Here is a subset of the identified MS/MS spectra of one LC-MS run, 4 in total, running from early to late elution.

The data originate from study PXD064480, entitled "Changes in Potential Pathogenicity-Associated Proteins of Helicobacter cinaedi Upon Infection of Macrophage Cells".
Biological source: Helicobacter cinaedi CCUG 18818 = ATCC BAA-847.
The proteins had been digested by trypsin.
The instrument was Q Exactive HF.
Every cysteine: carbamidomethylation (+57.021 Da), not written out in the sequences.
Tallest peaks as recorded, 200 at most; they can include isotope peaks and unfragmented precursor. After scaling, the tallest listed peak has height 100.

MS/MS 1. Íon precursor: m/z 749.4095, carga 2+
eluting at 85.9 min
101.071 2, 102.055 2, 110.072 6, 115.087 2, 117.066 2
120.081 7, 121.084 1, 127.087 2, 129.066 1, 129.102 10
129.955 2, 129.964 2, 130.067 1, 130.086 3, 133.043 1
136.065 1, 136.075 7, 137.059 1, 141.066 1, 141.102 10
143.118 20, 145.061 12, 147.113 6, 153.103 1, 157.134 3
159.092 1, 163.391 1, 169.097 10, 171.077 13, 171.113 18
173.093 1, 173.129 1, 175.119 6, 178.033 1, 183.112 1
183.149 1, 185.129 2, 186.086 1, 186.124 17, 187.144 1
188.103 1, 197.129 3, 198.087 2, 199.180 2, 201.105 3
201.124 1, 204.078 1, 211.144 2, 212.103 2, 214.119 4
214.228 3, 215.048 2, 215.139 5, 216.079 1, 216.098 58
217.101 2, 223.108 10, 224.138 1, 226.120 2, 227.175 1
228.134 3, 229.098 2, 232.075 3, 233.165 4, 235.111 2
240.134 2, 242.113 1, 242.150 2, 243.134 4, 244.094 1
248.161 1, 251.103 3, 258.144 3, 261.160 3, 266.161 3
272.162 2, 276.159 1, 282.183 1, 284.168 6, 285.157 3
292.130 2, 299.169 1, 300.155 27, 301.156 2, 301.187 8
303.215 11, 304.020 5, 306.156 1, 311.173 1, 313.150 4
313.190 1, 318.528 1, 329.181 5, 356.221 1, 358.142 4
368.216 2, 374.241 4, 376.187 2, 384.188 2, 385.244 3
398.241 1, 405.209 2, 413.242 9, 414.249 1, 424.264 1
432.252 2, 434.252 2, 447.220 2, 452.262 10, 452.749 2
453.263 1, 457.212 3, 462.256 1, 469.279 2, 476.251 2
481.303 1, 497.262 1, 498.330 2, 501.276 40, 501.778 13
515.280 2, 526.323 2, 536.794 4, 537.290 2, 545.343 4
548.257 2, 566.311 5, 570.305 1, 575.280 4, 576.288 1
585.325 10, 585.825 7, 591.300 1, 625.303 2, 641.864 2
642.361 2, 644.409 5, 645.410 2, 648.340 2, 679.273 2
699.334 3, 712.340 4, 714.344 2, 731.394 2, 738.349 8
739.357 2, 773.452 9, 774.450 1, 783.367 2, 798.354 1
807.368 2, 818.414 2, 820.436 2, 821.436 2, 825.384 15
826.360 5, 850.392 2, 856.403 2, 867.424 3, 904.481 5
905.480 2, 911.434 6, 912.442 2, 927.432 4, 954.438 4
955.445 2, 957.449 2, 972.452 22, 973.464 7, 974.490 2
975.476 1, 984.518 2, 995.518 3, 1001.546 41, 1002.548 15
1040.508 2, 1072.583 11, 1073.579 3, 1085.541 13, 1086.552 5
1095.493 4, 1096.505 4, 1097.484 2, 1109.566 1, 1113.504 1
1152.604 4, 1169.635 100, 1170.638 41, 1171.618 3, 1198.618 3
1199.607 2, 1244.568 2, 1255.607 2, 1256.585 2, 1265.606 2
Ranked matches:
  SGALPAPMEVLEKR (confidence 0.99)
Elemental formula: C65H112N18O20S
Interpreted peaks: 101.071 -> internal GA-CO | 102.055 -> imm. E | 117.066 -> a2 | 129.066 -> internal GA | 141.102 -> internal PA-CO | 145.061 -> b2 | 157.134 -> internal AL-CO | 169.097 -> internal PA | 175.119 -> y1 | 183.149 -> internal LP-CO | 185.129 -> internal AL | 188.103 -> a3 | 198.087 -> b3-H2O | 211.144 -> internal LP | 215.139 -> internal LE-CO | 216.098 -> b3 | 217.101 -> b3 M+1 | 240.134 -> internal EK-H2O | 242.150 -> internal GAL | 243.134 -> internal LE | 258.144 -> internal EK | 282.183 -> internal ALP | 301.187 -> a4 | 303.215 -> y2 | 311.173 -> b4-H2O | 329.181 -> b4 | 358.142 -> internal PME | 414.249 -> y3-H2O | 432.252 -> y3 | 452.749 -> y7²⁺ | 457.212 -> internal PMEV | 501.276 -> y8²⁺ | 501.778 -> y8²⁺ M+1 | 536.794 -> y9²⁺ | 545.343 -> y4 | 585.325 -> y10²⁺ | 585.825 -> y10²⁺ M+1 | 625.303 -> internal PAPMEV | 641.864 -> y11²⁺ | 642.361 -> y11²⁺ M+1 | 644.409 -> y5 | 645.410 -> y5 M+1 | 699.334 -> internal PMEVLE | 773.452 -> y6 | 774.450 -> y6 M+1 | 984.518 -> y8-NH3 | 1001.546 -> y8 | 1002.548 -> y8 M+1 | 1072.583 -> y9 | 1073.579 -> y9 M+1 | 1152.604 -> y10-NH3 | 1169.635 -> y10 | 1170.638 -> y10 M+1
Likely also present: GIEILFSGDNPAHK/2 at m/z 749.39, with 147.113 -> y1 | 171.113 -> b2 | 300.155 -> b3 | 413.242 -> b4 | 452.262 -> y4 | 526.323 -> b5 | 738.349 -> y7 | 825.384 -> y8 | 972.452 -> y9 | 1085.541 -> y10 | 1198.618 -> y11

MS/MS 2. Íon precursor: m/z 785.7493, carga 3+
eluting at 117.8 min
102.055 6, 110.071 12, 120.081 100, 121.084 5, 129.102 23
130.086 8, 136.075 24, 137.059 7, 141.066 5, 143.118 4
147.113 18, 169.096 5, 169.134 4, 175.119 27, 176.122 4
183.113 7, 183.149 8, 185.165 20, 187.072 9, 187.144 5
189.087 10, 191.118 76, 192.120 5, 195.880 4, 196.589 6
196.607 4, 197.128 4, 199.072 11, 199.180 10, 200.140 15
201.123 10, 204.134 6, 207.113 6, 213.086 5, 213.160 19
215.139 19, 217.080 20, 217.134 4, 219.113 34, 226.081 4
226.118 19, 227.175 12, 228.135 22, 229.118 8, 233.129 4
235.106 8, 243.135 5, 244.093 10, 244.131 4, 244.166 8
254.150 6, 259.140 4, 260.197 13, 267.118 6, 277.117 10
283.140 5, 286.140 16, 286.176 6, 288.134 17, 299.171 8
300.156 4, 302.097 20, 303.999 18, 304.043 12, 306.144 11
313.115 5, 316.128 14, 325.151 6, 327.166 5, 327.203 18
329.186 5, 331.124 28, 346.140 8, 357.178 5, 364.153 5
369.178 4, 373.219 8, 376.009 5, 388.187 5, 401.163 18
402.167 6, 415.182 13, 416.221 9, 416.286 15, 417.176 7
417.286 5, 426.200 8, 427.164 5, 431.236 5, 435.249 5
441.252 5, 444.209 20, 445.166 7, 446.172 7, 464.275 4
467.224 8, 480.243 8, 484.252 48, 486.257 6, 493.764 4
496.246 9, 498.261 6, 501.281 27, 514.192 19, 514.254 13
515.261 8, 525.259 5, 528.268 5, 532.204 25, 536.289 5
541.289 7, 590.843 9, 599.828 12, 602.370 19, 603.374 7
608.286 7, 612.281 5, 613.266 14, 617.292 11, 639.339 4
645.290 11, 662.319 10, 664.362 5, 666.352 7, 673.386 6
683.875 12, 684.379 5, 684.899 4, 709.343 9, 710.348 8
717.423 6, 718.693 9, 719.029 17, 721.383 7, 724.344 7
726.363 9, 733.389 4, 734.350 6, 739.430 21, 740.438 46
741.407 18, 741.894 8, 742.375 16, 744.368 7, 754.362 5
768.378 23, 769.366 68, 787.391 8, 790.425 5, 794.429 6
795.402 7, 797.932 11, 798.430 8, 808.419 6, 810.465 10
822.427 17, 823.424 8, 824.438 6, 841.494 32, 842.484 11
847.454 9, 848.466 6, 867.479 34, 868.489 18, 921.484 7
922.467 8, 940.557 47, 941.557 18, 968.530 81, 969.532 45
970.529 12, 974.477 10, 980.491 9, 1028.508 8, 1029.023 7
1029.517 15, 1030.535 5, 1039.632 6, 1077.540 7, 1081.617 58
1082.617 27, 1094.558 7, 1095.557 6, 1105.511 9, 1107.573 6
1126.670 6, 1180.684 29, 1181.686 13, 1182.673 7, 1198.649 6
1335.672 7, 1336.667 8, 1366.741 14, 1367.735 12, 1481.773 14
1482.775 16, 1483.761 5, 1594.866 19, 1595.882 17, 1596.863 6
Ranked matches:
  AFSENLVLDGEVITGAHWGVLK (confidence 0.99)
Elemental formula: C108H167N27O32
Interpreted peaks: 102.055 -> imm. E | 110.071 -> imm. H | 120.081 -> imm. F | 121.084 -> imm. F M+1 | 129.102 -> y1-H2O | 130.086 -> y1-NH3 | 147.113 -> y1 | 191.118 -> a2 | 192.120 -> a2 M+1 | 219.113 -> b2 | 260.197 -> y2 | 286.140 -> internal LDG | 288.134 -> b3-H2O | 302.097 -> internal DGE | 306.144 -> b3 | 313.115 -> internal SEN-H2O | 327.203 -> internal NLV | 331.124 -> internal SEN | 346.140 -> internal FSE-H2O | 357.178 -> internal ENL | 364.153 -> internal FSE | 401.163 -> internal DGEV | 402.167 -> internal DGEV M+1 | 415.182 -> internal LDGE | 416.286 -> y4 | 417.176 -> b4-H2O | 417.286 -> y4 M+1 | 444.209 -> internal SENL | 532.204 -> b5-NH3 | 590.843 -> y11²⁺ | 602.370 -> y5 | 603.374 -> y5 M+1 | 645.290 -> b6-NH3 | 662.319 -> b6 | 683.875 -> y13²⁺ | 684.379 -> y13²⁺ M+1 | 739.430 -> y6 | 744.368 -> b7-NH3 | 797.932 -> y15²⁺ | 798.430 -> y15²⁺ M+1 | 810.465 -> y7 | 847.454 -> y16²⁺ | 867.479 -> y8 | 868.489 -> y8 M+1 | 968.530 -> y9 | 969.532 -> y9 M+1 | 970.529 -> y9 M+2 | 1028.508 -> b10-H2O | 1081.617 -> y10 | 1082.617 -> y10 M+1 | 1180.684 -> y11 | 1181.686 -> y11 M+1 | 1366.741 -> y13 | 1367.735 -> y13 M+1 | 1481.773 -> y14 | 1482.775 -> y14 M+1 | 1594.866 -> y15 | 1595.882 -> y15 M+1

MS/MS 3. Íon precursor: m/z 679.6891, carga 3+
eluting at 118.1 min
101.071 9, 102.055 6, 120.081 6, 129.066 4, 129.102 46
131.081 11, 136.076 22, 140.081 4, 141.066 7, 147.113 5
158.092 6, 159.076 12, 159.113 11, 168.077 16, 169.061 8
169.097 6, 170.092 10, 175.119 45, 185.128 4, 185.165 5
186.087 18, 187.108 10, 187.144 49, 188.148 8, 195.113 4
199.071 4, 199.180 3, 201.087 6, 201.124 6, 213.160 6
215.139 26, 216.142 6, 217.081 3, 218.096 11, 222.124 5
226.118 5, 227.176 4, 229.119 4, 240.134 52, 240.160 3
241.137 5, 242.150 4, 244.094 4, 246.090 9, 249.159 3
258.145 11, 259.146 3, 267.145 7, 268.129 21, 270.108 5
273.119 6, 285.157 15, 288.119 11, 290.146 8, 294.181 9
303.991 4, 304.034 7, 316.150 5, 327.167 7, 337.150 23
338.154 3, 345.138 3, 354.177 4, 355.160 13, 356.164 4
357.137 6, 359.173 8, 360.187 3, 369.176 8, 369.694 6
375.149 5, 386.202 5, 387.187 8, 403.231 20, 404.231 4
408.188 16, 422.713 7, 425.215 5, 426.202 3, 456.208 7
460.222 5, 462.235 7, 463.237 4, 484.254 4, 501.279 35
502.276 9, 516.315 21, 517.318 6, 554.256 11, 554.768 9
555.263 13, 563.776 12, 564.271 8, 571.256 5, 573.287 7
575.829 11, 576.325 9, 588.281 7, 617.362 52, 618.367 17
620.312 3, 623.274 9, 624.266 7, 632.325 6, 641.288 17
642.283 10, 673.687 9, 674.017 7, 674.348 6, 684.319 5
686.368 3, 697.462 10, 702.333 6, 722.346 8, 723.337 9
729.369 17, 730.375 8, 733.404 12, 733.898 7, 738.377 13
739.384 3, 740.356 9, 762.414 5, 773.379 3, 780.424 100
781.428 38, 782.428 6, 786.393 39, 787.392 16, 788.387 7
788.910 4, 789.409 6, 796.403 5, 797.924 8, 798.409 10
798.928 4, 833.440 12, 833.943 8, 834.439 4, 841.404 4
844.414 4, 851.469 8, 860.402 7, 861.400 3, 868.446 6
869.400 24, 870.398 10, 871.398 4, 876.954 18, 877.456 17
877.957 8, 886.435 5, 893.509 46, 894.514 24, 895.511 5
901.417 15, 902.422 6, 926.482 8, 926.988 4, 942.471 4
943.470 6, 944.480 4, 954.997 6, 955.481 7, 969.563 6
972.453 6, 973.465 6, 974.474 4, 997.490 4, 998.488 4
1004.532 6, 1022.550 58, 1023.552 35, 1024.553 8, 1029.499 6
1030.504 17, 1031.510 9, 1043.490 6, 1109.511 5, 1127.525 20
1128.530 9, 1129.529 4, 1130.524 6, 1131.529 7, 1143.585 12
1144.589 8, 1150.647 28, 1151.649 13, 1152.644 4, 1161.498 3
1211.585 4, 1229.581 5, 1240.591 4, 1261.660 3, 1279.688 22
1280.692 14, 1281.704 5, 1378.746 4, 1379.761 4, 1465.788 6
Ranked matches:
  QGVSAESVEKEIYTILDR (confidence 0.99)
Elemental formula: C88H145N23O32
Interpreted peaks: 101.071 -> a1 | 102.055 -> imm. E | 131.081 -> internal SA-CO | 136.076 -> imm. Y | 141.066 -> internal SA-H2O | 158.092 -> a2 | 159.076 -> internal SA | 159.113 -> internal VS-CO | 168.077 -> b2-H2O | 169.061 -> b2-NH3 | 169.097 -> internal VS-H2O | 175.119 -> y1 | 186.087 -> b2 | 187.108 -> internal VS | 187.144 -> internal TI-CO | 188.148 -> internal TI-CO M+1 | 199.071 -> internal ES-H2O | 199.180 -> internal IL-CO | 201.087 -> internal AE | 201.124 -> internal VE-CO | 215.139 -> internal TI | 216.142 -> internal TI M+1 | 217.081 -> internal ES | 227.176 -> internal IL | 229.119 -> internal VE | 240.134 -> internal EK-H2O | 241.137 -> internal EK-H2O M+1 | 258.145 -> internal EK | 259.146 -> internal EK M+1 | 267.145 -> b3-H2O | 268.129 -> b3-NH3 | 270.108 -> internal SAE-H2O | 273.119 -> y2-NH3 | 285.157 -> b3 | 288.119 -> internal SAE | 290.146 -> y2 | 316.150 -> internal ESV | 354.177 -> b4-H2O | 355.160 -> b4-NH3 | 356.164 -> b4-NH3 M+1 | 369.176 -> internal EKE-H2O | 375.149 -> internal SAES | 386.202 -> y3-NH3 | 387.187 -> internal EKE | 403.231 -> y3 | 404.231 -> y3 M+1 | 425.215 -> b5-H2O | 426.202 -> b5-NH3 | 516.315 -> y4 | 517.318 -> y4 M+1 | 554.256 -> b6-H2O | 563.776 -> b11-H2O²⁺ | 575.829 -> y9²⁺ | 576.325 -> y9²⁺ M+1 | 617.362 -> y5 | 618.367 -> y5 M+1 | 620.312 -> b12-H2O²⁺ | 641.288 -> b7-H2O | 673.687 -> parent-H2O³⁺ | 674.017 -> parent-H2O³⁺ M+1 | 674.348 -> parent-H2O³⁺ M+2 | 702.333 -> b13-NH3²⁺ | 733.404 -> y12²⁺ | 740.356 -> b8-H2O | 762.414 -> y6-H2O | 780.424 -> y6 | 781.428 -> y6 M+1 | 782.428 -> y6 M+2 | 788.910 -> y13-H2O²⁺ | 789.409 -> y13-NH3²⁺ | 797.924 -> y13²⁺ | 833.440 -> y14²⁺ | 833.943 -> y14²⁺ M+1 | 834.439 -> y14²⁺ M+2 | 868.446 -> y15-NH3²⁺ | 869.400 -> b9-H2O | 870.398 -> b9-H2O M+1 | 871.398 -> b9-H2O M+2 | 876.954 -> y15²⁺ | 877.456 -> y15²⁺ M+1 | 877.957 -> y15²⁺ M+2 | 893.509 -> y7 | 894.514 -> y7 M+1 | 895.511 -> y7 M+2 | 926.482 -> y16²⁺ | 926.988 -> y16²⁺ M+1 | 954.997 -> y17²⁺ | 997.490 -> b10-H2O | 998.488 -> b10-H2O M+1 | 1004.532 -> y8-H2O | 1022.550 -> y8 | 1023.552 -> y8 M+1 | 1024.553 -> y8 M+2 | 1127.525 -> b11-NH3 | 1128.530 -> b11-NH3 M+1 | 1129.529 -> b11-NH3 M+2 | 1150.647 -> y9 | 1151.649 -> y9 M+1 | 1152.644 -> y9 M+2 | 1279.688 -> y10 | 1280.692 -> y10 M+1 | 1281.704 -> y10 M+2 | 1378.746 -> y11 | 1379.761 -> y11 M+1 | 1465.788 -> y12

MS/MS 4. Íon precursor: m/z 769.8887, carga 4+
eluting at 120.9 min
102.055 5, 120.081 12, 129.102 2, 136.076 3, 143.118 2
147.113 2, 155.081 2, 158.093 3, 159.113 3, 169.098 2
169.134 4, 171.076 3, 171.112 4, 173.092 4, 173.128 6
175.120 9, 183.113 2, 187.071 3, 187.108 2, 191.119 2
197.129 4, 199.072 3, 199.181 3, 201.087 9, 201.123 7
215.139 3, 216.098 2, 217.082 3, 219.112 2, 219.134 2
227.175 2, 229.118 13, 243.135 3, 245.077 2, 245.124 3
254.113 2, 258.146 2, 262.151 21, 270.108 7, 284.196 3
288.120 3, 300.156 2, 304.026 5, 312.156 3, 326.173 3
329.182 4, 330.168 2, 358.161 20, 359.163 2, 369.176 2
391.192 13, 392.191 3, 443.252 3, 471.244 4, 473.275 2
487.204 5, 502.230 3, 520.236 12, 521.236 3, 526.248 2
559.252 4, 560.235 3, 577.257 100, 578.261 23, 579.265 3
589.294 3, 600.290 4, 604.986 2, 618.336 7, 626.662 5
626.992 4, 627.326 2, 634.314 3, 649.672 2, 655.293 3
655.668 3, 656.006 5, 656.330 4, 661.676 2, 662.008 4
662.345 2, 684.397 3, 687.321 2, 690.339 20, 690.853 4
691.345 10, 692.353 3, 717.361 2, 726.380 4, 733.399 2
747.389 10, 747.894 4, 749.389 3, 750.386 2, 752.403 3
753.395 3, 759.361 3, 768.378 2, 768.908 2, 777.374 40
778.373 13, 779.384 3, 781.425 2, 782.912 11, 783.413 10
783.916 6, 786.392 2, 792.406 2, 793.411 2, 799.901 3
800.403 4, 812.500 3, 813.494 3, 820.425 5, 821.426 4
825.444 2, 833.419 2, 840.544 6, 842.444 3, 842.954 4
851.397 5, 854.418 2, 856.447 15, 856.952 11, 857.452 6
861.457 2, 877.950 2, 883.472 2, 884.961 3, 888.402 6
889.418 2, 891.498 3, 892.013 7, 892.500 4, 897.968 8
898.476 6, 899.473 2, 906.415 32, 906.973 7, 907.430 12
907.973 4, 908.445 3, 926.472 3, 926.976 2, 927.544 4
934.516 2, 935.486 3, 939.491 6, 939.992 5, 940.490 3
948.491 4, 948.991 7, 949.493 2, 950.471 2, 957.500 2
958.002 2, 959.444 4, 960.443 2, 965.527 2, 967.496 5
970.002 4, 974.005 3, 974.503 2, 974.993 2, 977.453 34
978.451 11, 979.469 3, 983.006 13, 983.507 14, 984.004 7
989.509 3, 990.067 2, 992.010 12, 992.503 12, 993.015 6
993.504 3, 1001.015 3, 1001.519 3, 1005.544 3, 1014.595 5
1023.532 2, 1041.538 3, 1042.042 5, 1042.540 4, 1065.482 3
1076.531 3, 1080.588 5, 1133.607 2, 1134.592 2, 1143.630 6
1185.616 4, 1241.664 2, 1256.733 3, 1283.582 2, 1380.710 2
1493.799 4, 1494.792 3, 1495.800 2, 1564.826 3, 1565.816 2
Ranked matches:
  IDEIESVTKHDLIAFTTSVAESLGEESR (confidence 0.99)
Elemental formula: C132H214N34O50
Interpreted peaks: 102.055 -> imm. E | 120.081 -> imm. F | 143.118 -> internal VA-CO | 158.093 -> y1-NH3 | 159.113 -> internal SV-CO | 169.098 -> internal SV-H2O | 171.112 -> internal VA | 173.092 -> internal AE-CO | 175.120 -> y1 | 187.071 -> internal GE | 187.108 -> internal SV | 191.119 -> internal AF-CO | 199.072 -> internal ES-H2O | 199.181 -> internal LI-CO | 201.087 -> internal AE | 201.123 -> a2 | 215.139 -> internal EI-CO | 217.082 -> internal ES | 219.112 -> internal AF | 227.175 -> internal LI | 229.118 -> b2 | 243.135 -> internal EI | 245.077 -> internal DE | 245.124 -> y2-NH3 | 258.146 -> internal SVA | 262.151 -> y2 | 270.108 -> internal AES-H2O | 288.120 -> internal AES | 300.156 -> internal VAE | 330.168 -> a3 | 358.161 -> b3 | 359.163 -> b3 M+1 | 391.192 -> y3 | 443.252 -> a4 | 471.244 -> b4 | 487.204 -> internal DEIE | 502.230 -> y4-H2O | 520.236 -> y4 | 521.236 -> y4 M+1 | 559.252 -> y5-H2O | 560.235 -> y5-NH3 | 577.257 -> y5 | 578.261 -> y5 M+1 | 579.265 -> y5 M+2 | 600.290 -> b5 | 604.986 -> b16³⁺ | 634.314 -> b11²⁺ | 687.321 -> b6 | 690.339 -> y6 | 690.853 -> b12²⁺ | 691.345 -> y6 M+1 | 692.353 -> y6 M+2 | 747.389 -> b13²⁺ | 747.894 -> b13²⁺ M+1 | 759.361 -> y7-H2O | 777.374 -> y7 | 778.373 -> y7 M+1 | 782.912 -> b14²⁺ | 783.413 -> b14²⁺ M+1 | 783.916 -> b14²⁺ M+2 | 786.392 -> b7 | 856.447 -> b15²⁺ | 856.952 -> b15²⁺ M+1 | 857.452 -> b15²⁺ M+2 | 888.402 -> y8-H2O | 897.968 -> b16-H2O²⁺ | 898.476 -> b16-H2O²⁺ M+1 | 906.415 -> y8 | 906.973 -> b16²⁺ | 948.491 -> b17-H2O²⁺ | 948.991 -> b17-NH3²⁺ | 949.493 -> b17-NH3²⁺ M+1 | 957.500 -> b17²⁺ | 958.002 -> b17²⁺ M+1 | 959.444 -> y9-H2O | 960.443 -> y9-H2O M+1 | 977.453 -> y9 | 978.451 -> y9 M+1 | 992.010 -> b18-H2O²⁺ | 992.503 -> b18-H2O²⁺ M+1 | 1001.015 -> b18²⁺ | 1001.519 -> b18²⁺ M+1 | 1041.538 -> b19-H2O²⁺ | 1042.042 -> b19-H2O²⁺ M+1 | 1042.540 -> b19-H2O²⁺ M+2 | 1076.531 -> y10 | 1134.592 -> b10-H2O | 1380.710 -> b12 | 1493.799 -> b13 | 1494.792 -> b13 M+1 | 1495.800 -> b13 M+2 | 1564.826 -> b14 | 1565.816 -> b14 M+1